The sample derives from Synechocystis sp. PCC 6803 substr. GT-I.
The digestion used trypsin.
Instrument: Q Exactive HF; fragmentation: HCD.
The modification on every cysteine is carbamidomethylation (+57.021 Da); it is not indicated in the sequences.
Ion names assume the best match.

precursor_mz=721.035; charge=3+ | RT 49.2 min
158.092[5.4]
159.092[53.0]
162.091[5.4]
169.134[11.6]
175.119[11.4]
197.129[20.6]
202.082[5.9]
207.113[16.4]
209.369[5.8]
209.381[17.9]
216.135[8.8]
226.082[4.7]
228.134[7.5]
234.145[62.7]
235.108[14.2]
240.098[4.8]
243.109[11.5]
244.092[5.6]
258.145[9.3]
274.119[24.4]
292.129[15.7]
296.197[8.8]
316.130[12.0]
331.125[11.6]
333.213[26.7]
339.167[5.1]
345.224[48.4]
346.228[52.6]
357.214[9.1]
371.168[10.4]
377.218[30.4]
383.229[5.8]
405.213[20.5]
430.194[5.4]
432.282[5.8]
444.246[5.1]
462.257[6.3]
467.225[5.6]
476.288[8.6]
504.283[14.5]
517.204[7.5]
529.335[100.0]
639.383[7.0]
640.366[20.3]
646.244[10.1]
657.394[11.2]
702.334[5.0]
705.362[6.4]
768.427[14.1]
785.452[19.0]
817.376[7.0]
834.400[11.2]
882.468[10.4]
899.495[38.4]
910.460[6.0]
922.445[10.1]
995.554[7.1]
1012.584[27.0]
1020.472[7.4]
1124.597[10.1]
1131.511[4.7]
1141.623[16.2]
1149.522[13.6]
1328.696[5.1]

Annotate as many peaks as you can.
  234.15 y2
  333.21 y3
  432.28 y4
  529.34 y5
  657.39 y6
  785.45 y7
  899.50 y8
  1012.58 y9
  1141.62 y10
  235.11 b2
  292.13 b3
  405.21 b4
  504.28 b5
  705.36 b7
  834.40 b8
  1020.47 b9
  1149.52 b10
  216.14 y2-18
  639.38 y6-18
  640.37 y6-17
  768.43 y7-17
  882.47 y8-17
  995.55 y9-17
  1124.60 y10-17
  274.12 b3-18
  817.38 b8-17
  1131.51 b10-18
  207.11 a2
  377.22 a4
  476.29 a5
  169.13 internal PV-28
  197.13 internal PV
  202.08 internal SN
  226.08 internal NE-18
  228.13 internal LN
  243.11 internal NQ
  244.09 internal NE
  258.15 internal SGI
  296.20 internal PVV
  316.13 internal EW
  331.13 internal SNE
  357.21 internal SGIV
  371.17 internal NQQ
  383.23 internal PVVS
  430.19 internal VSNE
  517.20 internal SNEW
  159.09 imm W

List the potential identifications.
FSGIVSNEWELNQQPVVSK, probability 99%

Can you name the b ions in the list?
b2, b3, b4, b5, b7, b8, b9 and b10.

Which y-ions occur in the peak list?
y2, y3, y4, y5, y6, y7, y8, y9 and y10.